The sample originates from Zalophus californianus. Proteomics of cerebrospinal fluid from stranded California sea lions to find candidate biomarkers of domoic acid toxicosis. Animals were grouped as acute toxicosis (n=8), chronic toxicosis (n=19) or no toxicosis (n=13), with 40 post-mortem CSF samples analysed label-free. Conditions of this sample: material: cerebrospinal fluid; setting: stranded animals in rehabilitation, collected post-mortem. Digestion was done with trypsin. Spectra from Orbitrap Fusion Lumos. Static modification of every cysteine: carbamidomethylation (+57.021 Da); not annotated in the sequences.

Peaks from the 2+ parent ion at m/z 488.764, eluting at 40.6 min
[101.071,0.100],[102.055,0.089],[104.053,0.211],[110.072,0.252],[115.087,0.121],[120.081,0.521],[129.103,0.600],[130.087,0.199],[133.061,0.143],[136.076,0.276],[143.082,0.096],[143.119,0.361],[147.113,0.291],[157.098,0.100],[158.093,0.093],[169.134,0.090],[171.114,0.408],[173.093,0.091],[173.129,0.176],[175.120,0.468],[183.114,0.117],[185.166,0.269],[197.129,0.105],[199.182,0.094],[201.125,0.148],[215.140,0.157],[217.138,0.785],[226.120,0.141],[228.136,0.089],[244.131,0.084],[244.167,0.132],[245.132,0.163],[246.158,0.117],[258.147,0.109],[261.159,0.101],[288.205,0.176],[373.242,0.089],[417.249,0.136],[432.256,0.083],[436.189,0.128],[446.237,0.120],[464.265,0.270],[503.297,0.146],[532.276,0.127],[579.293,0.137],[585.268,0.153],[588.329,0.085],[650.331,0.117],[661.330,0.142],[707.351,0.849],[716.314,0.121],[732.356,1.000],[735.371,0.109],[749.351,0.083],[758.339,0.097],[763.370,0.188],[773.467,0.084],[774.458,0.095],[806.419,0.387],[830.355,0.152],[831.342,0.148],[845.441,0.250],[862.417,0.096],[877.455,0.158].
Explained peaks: 175.120 = y1, 246.158 = y2, 464.265 = y4, 579.293 = y5, 650.331 = y6, 707.351 = y7, 806.419 = y8, 877.455 = y9, 171.114 = b2, 158.093 = y1-NH3, 143.119 = a2, 228.136 = internal AVG, 120.081 = imm(F)
Assignment: VAVGADAFAR, probability 99%
Formula: C43H69N13O13; Explained intensity: 31%; Bond coverage: 8 of 9; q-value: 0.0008; Protein: Matrix remodeling-associated protein 8 (MXRA8, A0A6J2BFJ6); Location: 245-254; Taxon: Zalophus californianus; Observed mass: 975.513 Da
Likely also present: MLAEDELR, 2+, precursor 488.74. Ions: 245.132 = b2, 288.205 = y2, 417.249 = y3, 532.276 = y4, 732.356 = y6, 845.441 = y7